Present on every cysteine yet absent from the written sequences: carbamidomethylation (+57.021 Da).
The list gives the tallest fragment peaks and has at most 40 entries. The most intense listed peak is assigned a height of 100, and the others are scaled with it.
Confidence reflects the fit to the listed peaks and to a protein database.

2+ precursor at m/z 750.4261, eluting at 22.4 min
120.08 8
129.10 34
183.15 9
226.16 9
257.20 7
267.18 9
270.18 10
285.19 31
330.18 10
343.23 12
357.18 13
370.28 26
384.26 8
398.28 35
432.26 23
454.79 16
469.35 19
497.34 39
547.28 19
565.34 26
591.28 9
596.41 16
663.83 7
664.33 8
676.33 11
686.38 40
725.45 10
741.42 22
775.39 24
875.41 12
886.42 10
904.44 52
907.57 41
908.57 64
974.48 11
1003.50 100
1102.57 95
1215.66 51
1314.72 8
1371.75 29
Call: KGVIVVEVEDREK
Confidence: confident, 99%
Other contenders: none close
Calculated mass: 1498.8355 Da
Precursor error: +1.4 ppm
Organism: Homo sapiens
Stretches of unproven order: R11-K13
Fragment annotation: y(1)-H2O+ (129.10); a(3)+ (257.20); b(3)-H2O+ (267.18); GVI internal (270.18); b(3)+ (285.19); a(4)+ (370.28); b(4)+ (398.28); y(3)+ (432.26); a(5)+ (469.35); b(5)+ (497.34); y(4)+ (547.28); b(6)+ (596.41); y(5)+ (676.33); y(12)++ (686.38); b(7)+ (725.45); prec-H2O++ (741.42); y(6)+ (775.39); y(7)-H2O+ (886.42); y(7)+ (904.44); y(8)+ (1003.50); y(9)+ (1102.57); y(10)+ (1215.66); y(11)+ (1314.72); y(12)+ (1371.75)

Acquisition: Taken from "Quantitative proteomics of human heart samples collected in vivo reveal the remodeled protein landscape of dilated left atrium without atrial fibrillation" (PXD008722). The specimen is from Homo sapiens. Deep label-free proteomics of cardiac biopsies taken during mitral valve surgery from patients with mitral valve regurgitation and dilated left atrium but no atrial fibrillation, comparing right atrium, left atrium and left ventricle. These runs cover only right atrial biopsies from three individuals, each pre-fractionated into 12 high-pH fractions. Sample conditions: material: right atrium biopsy; clinical group: mitral valve regurgitation; fraction: 7. enzyme=trypsin. Precursors were fragmented using HCD; instrument: Q Exactive.